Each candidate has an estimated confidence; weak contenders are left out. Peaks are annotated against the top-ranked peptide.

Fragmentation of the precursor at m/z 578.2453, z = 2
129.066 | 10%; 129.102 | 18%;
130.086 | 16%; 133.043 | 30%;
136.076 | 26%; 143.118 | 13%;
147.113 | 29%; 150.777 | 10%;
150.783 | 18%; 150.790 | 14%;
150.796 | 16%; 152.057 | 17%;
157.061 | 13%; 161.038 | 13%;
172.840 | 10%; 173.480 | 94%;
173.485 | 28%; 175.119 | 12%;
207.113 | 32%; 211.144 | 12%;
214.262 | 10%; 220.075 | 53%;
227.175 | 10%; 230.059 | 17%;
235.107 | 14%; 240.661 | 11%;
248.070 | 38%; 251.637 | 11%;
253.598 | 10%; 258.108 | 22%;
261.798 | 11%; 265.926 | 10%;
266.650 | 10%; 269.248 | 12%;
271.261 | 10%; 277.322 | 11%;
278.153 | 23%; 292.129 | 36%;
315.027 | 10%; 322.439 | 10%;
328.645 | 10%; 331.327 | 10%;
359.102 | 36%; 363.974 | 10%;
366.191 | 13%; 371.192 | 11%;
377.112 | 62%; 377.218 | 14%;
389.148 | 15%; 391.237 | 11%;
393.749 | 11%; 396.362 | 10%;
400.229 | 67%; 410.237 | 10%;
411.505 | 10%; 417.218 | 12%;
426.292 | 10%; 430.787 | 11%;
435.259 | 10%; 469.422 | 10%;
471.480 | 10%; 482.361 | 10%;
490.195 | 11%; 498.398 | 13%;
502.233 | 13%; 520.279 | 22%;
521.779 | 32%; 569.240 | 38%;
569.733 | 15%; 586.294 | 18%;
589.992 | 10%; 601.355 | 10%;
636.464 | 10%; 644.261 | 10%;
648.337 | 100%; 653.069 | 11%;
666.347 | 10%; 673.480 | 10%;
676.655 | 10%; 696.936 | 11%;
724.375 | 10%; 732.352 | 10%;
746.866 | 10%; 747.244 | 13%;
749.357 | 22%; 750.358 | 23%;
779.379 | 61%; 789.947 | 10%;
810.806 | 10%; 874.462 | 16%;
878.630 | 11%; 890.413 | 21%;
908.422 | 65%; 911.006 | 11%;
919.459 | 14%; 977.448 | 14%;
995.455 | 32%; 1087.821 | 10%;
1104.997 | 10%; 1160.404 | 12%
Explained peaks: 147.113 y1, 278.153 y2, 391.237 y3, 520.279 y4, 648.337 y6, 779.379 y7, 908.422 y8, 995.455 y9, 248.070 b2, 377.112 b3, 129.102 y1-H2O, 130.086 y1-NH3, 890.413 y8-H2O, 977.448 y9-H2O, 230.059 b2-H2O, 359.102 b3-H2O, 747.244 b7-H2O, 133.043 a1, 220.075 a2, 569.240 precursor-H2O^2, 569.733 precursor-NH3^2, 258.108 internal-GAE, 371.192 internal-GAEL, 389.148 internal-EMGA
Sequence: C(cam)SEMGAELMK, probability 0.99
Modified residues: carbamidomethylation on C1; Error: -0.8 ppm; Explained intensity: 41%; Cleavages seen: 8 of 9; From protein: 3-isopropylmalate dehydrogenase (CHLRE_07g325400v5, A8I7N8); Position in protein: 389-398; Taxon: Chlamydomonas reinhardtii
Probable second peptide in the scan: AYGIYADPAGR (2+), giving 175.119 y1, 235.107 b2, 292.129 b3, 400.229 y4, 586.294 y6, 749.357 y7, 919.459 y9

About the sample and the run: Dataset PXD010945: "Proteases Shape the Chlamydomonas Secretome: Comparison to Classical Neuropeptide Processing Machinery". The sample under study is from Chlamydomonas reinhardtii. Sample details: material: soluble secretome of mating gametes; extract: SDS-PAGE gel slice, tryptic digest. enzyme=trypsin. Precursors were fragmented using HCD; instrument: Orbitrap Fusion.